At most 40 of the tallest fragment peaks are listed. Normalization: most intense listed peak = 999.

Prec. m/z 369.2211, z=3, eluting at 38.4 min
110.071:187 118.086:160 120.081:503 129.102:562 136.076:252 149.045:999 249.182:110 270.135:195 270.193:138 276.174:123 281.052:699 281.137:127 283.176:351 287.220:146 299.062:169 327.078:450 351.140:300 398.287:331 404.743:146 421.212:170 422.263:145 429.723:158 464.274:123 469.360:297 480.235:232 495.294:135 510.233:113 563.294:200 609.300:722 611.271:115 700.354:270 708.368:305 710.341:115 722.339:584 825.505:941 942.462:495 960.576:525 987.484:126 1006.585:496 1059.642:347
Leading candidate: RIKVGRDYV (0.99)
Mods: none | Explained intensity: 25% | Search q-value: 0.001 | Order not shown by the fragments: R1-I2, G5-D7
Marked peaks: y1 (118.086), imm(Y) (136.076), b4^2 (249.182), b2 (270.193), b3 (398.287), b7-NH3^2 (404.743), y5 (609.300), y6 (708.368), b7 (825.505)

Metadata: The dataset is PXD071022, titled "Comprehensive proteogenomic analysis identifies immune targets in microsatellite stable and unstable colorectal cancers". Organism of origin: Homo sapiens. Experimental condition: material: primary tumor tissue (colon); clinical group: colorectal adenocarcinoma; extract: HLA class I peptides (W6/32 immunoprecipitation). No protease was added before measurement. Source instrument: Orbitrap Ascend.